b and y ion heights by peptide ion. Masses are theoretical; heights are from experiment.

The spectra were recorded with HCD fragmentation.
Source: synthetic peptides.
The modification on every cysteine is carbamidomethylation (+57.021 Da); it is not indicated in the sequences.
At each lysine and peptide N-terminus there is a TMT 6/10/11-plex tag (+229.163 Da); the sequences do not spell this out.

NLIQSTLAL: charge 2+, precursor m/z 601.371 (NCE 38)
1070.641 : 100 "b8"
999.604 : 300 "b7"
886.520 : 2500 "b6"
858.529 : 600 "y8"
785.472 : 1500 "b5"
698.440 : 3000 "b4"
570.381 : 10000 "b3"
457.297 : 7002 "b2"
344.213 : 1000 "b1"
316.223 : 100 "y3"
203.139 : 1801 "y2"
132.102 : 1400 "y1"

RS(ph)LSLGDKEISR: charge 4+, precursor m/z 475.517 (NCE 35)
673.896 : 3701 "y10++"
617.354 : 4700 "y9++"
575.650 : 400 "b11+++"
573.838 : 6699 "y8++"
546.639 : 600 "b10+++"
519.763 : 900 "b7++"
517.296 : 10000 "y7++"
508.944 : 1500 "b9+++"
488.785 : 1100 "y6++"
465.930 : 700 "b8+++"
431.271 : 5098 "y5++"
386.271 : 700 "b1"
377.197 : 600 "b4++"
375.235 : 1801 "y3"
333.681 : 300 "b3++"
277.138 : 4800 "b2++"
262.151 : 500 "y2"
193.639 : 3101 "b1++"
175.119 : 5000 "y1"

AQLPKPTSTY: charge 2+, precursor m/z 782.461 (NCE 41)
1135.656 : 200 "y8"
1022.572 : 1500 "y7"
996.661 : 100 "b5"
925.519 : 500 "y6"
641.400 : 200 "b8++"
639.403 : 400 "b4"
597.884 : 400 "b7++"
568.261 : 1100 "y5"
542.350 : 4299 "b3"
498.834 : 1801 "b5++"
429.266 : 10000 "b2"
370.161 : 100 "y3"
301.207 : 4099 "b1"
283.129 : 300 "y2"
182.081 : 200 "y1"